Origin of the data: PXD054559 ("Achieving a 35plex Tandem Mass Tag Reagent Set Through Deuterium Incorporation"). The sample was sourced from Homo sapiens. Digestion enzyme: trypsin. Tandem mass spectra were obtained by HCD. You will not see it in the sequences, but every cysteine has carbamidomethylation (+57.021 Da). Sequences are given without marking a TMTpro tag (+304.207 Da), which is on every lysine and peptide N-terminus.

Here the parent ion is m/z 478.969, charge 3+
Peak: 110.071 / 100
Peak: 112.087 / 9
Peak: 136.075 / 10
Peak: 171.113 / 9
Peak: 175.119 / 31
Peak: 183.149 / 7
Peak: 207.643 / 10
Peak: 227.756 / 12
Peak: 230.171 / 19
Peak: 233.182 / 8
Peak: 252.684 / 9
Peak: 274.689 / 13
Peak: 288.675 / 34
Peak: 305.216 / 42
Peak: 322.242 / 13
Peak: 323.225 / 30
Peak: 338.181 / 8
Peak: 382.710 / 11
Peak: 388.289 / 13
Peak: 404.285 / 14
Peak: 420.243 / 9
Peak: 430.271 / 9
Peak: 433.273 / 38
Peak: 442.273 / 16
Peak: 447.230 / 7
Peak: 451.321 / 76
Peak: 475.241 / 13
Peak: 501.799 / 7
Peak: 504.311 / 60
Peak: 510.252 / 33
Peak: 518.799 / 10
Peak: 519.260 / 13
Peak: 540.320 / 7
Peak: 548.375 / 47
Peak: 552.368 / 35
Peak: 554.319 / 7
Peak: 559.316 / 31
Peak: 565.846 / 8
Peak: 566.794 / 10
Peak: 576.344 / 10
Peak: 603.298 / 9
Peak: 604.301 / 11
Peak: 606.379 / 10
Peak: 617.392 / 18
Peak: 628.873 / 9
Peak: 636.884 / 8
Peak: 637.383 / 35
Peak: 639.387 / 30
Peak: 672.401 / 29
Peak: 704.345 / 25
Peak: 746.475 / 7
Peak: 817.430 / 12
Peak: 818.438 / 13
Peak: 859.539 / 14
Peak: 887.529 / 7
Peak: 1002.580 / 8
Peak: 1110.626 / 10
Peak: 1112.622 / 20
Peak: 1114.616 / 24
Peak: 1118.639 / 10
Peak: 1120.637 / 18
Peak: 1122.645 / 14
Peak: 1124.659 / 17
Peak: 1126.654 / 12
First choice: RDLPTPK, probability 0.90
Modified residues: only the fixed ones; Chemical formula: C52[13C]14H113N13[15N]4O17; Intensity explained: 26%; Backbone bonds with an ion: 4 of 6; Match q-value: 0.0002; Protein match: Cell division cycle-associated protein 2 (CDCA2, Q69YH5); Taxon: Homo sapiens; Observed mass: 1433.885 Da; Order not shown by the fragments: R1-D2, P4-T5
Identified fragments: y(1) (451.321), y(2) (548.375), y(2)^2 (274.689), y(4) (746.475), b(2) (576.344), b(2)^2 (288.675), b(5) (887.529), b(2)-NH3 (559.316), b(3)-NH3 (672.401), a(5) (859.539), Imm-R-NH3 (112.087), intact tag (305.216)